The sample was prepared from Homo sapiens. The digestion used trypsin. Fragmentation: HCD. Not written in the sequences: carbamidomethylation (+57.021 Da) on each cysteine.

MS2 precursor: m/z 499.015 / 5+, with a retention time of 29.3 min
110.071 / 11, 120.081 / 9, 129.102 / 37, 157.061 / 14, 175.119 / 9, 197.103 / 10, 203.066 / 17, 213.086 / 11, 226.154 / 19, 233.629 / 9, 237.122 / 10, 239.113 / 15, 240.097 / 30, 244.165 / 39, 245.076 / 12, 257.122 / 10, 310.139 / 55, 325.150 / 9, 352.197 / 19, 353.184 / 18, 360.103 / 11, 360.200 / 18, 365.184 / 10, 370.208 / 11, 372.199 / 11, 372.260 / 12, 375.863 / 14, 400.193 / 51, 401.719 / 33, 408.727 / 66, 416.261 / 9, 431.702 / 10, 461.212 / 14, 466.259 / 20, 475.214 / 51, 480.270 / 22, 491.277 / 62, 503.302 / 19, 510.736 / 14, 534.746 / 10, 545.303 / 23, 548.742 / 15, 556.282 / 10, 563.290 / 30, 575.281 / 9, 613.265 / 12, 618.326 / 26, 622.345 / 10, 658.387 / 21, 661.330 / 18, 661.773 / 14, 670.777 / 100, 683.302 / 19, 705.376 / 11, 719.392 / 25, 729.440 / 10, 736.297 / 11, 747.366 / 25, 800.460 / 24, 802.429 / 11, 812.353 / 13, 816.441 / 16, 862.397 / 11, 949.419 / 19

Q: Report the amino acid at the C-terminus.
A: K = lysine.

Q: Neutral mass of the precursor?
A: Subtract 1.00728 from the m/z and multiply the result by 5: 2490.039 Da.

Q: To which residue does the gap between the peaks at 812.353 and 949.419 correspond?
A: Subtraction gives 137.066, which matches the residue mass of histidine (H) (137.059).

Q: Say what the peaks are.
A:
mz,ion
110.07,imm(H)
120.08,imm(F)
129.10,y1-H2O
197.10,b2-NH3
226.15,y2-H2O
244.17,y2
360.10,int(DED)
365.18,y6-H2O²⁺
372.20,a4
372.26,y3
400.19,b4
431.70,y7²⁺
503.30,y4
510.74,y9²⁺
548.74,b10²⁺
613.27,b11²⁺
618.33,y5
661.77,b12-H2O²⁺
670.78,b12²⁺
683.30,b7
736.30,b13²⁺
747.37,y6
812.35,b8
862.40,y7
949.42,b9

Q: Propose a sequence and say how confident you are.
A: GREGPGEEHFEDMASDEDMKPK (confidence 99%)